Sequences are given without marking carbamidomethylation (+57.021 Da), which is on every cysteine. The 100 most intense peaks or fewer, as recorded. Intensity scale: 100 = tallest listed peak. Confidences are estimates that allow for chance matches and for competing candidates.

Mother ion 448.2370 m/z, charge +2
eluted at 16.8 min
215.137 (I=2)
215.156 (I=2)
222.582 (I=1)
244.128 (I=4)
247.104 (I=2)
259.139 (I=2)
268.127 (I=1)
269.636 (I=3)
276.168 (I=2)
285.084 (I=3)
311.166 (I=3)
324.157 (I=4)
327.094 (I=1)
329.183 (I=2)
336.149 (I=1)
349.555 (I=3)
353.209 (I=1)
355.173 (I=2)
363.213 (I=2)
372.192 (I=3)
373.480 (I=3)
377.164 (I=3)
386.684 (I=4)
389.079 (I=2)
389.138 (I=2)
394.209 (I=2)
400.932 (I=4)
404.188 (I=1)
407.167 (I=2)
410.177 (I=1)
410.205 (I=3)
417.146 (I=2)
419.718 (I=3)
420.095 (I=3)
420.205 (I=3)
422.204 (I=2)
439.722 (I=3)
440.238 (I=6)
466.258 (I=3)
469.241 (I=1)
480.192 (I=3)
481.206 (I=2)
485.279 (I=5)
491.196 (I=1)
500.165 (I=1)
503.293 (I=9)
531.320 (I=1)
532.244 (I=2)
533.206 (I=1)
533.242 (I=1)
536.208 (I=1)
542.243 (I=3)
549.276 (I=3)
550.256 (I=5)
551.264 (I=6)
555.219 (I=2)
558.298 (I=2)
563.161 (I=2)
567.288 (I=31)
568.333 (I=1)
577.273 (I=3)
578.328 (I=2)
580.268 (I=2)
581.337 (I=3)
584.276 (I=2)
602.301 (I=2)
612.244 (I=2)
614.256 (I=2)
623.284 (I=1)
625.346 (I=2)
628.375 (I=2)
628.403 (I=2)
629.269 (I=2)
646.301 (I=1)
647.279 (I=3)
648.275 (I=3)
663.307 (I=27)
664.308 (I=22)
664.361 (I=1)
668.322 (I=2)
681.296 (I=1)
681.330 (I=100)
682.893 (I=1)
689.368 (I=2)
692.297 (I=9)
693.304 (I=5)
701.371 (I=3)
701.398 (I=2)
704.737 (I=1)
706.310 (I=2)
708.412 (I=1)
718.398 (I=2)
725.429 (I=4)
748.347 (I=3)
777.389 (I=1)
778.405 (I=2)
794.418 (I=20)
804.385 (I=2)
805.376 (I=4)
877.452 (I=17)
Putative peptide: TLNQYTR
Match confidence: good
Alternatives: none
Modified residues: none
Molecular formula: C38H62N12O13
Calculated monoisotopic mass: 894.4559 Da
Precursor error: +3.9 ppm
Bond coverage: 4 of 6
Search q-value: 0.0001
From protein: Protein translocase subunit SecY (secY, A0A0H3C710)
Protein positions: 120-126
Taxon: Caulobacter vibrioides
Order not shown by the fragments: Q4-Y5, T6-R7
Peak annotations: b_2 at 215.14, y_2-NH3 at 259.14, y_2 at 276.17, b_3-H2O at 311.17, b_3 at 329.18, y_3-NH3 at 422.20, parent-NH3^2 at 439.72, y_4-H2O at 549.28, y_4-NH3 at 550.26, y_4 at 567.29, b_5-H2O at 602.30, y_5 at 681.33, y_6-NH3 at 777.39, y_6 at 794.42

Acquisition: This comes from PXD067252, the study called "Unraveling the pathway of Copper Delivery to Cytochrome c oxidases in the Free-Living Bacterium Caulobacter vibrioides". Species: Caulobacter vibrioides NA1000. Experimental condition: strain: NA1000; material: whole cells. The protein sample was treated with trypsin for digestion. These spectra were measured on timsTOF Pro.